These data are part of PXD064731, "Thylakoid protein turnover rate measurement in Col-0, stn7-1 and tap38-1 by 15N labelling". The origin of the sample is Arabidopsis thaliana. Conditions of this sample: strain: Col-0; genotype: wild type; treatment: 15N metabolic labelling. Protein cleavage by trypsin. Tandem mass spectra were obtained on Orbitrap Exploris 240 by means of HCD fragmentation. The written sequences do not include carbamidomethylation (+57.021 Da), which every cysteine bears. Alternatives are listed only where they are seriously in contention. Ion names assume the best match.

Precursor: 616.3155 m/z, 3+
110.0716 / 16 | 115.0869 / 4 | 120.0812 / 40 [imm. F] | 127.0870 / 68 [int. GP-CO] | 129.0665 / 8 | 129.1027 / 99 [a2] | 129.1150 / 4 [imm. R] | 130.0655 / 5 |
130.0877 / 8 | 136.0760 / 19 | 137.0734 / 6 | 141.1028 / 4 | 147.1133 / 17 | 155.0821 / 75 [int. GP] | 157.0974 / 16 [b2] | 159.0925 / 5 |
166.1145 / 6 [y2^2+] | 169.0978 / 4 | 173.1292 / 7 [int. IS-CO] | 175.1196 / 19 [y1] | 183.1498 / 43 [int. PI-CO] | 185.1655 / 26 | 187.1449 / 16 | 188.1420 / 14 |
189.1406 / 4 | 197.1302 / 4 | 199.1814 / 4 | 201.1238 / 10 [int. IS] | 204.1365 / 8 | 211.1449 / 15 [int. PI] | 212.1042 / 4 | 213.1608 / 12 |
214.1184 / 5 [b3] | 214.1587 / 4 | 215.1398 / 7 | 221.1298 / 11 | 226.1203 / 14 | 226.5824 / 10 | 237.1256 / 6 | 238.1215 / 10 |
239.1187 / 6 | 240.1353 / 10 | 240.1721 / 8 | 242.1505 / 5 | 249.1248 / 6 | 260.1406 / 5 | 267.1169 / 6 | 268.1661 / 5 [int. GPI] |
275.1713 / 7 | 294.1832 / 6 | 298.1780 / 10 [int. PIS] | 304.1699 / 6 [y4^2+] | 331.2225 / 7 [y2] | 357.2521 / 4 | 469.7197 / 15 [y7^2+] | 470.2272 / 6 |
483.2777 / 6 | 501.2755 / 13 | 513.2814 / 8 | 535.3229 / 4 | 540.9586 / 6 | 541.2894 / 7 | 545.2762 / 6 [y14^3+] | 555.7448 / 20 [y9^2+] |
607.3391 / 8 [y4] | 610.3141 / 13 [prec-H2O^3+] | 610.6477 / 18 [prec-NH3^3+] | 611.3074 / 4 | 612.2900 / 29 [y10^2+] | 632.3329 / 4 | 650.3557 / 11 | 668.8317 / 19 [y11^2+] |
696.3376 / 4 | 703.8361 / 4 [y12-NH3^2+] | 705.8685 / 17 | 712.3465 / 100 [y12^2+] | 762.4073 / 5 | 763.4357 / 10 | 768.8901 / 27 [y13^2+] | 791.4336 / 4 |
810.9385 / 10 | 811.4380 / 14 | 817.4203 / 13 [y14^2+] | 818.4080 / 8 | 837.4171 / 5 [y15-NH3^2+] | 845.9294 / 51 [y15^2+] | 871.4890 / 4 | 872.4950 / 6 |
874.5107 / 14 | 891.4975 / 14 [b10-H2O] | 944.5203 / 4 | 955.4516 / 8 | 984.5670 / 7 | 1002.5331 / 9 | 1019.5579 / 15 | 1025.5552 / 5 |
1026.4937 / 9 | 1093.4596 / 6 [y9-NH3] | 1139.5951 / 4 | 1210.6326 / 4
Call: GVGPISLIGDESDFERR (0.99)
PTMs: none
Theoretical neutral mass: 1845.9221 Da
Error: +1.4 ppm